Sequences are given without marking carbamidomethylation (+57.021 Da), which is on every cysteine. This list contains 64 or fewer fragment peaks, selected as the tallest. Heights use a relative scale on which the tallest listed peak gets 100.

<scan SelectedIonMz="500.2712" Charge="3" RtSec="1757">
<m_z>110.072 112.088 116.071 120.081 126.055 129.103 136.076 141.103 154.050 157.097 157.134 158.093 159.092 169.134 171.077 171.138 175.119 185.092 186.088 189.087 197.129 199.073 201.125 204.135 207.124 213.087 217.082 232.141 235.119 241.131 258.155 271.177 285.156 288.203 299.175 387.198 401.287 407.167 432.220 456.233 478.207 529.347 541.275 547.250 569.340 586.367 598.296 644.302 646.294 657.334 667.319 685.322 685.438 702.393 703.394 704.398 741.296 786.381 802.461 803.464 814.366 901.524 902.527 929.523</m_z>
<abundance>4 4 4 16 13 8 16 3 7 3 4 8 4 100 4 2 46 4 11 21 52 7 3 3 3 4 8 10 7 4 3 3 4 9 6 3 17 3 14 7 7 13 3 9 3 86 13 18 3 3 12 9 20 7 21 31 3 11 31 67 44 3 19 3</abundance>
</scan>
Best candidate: TREPGGSEVGQLIR [99%]
Mods: none | Molecular formula: C62H107N21O22 | Theoretical neutral mass: 1497.7900 Da | Precursor mass error: +1.2 ppm | Matched intensity: 35% | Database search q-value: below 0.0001 | Observed mass: 1497.792 Da
Assigned peaks: [(112.088, "Imm-R-NH3"), (158.093, "y1-NH3"), (175.119, "y1"), (241.131, "b2-NH3"), (258.155, "b2"), (271.177, "y2-NH3"), (285.156, "internal-VGQ"), (288.203, "y2"), (387.198, "b3"), (401.287, "y3"), (529.347, "y4"), (541.275, "b5"), (569.340, "y5-NH3"), (586.367, "y5"), (598.296, "b6"), (657.334, "a7"), (667.319, "b7-H2O"), (685.322, "b7"), (685.438, "y6"), (814.366, "b8"), (901.524, "y8")]

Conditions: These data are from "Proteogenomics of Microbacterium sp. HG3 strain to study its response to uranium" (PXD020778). The sample under study is from Microbacterium sp. Sample conditions: strain: HG3. Protease used: trypsin. Tandem mass spectra were obtained on Q Exactive HF.